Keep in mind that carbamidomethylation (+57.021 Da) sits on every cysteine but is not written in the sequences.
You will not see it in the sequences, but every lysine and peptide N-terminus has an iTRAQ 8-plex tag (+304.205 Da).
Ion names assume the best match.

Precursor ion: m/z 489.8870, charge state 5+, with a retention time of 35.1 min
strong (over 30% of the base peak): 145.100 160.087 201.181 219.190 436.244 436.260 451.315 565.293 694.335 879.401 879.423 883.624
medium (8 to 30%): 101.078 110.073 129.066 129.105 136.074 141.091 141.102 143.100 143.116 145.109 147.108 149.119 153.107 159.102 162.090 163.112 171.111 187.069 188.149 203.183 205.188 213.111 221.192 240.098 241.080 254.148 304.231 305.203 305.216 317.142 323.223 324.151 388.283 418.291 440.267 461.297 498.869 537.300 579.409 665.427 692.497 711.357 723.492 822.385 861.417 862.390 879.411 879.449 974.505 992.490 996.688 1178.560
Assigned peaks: 436.260 = b1, 451.315 = y1, 537.300 = a2, 565.293 = b2, 694.335 = b3, 822.385 = b4, 861.417 = b5-H2O, 862.390 = b5-NH3, 879.423 = b5, 883.624 = y2, 974.505 = b6-H2O, 992.490 = b6, 996.688 = y3, 1178.560 = b8
Rank 1: MEEQGLADASLLKK (confidence 99%)
Observed mass: 2444.399 Da | Order not shown by the fragments: A7-D8, A9-L11

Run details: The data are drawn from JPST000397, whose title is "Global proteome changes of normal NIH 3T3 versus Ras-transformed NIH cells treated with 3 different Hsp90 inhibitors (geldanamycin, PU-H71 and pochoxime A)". The material is from Mus musculus. The proteins were cleaved with trypsin. MS instrument: TripleTOF 5600.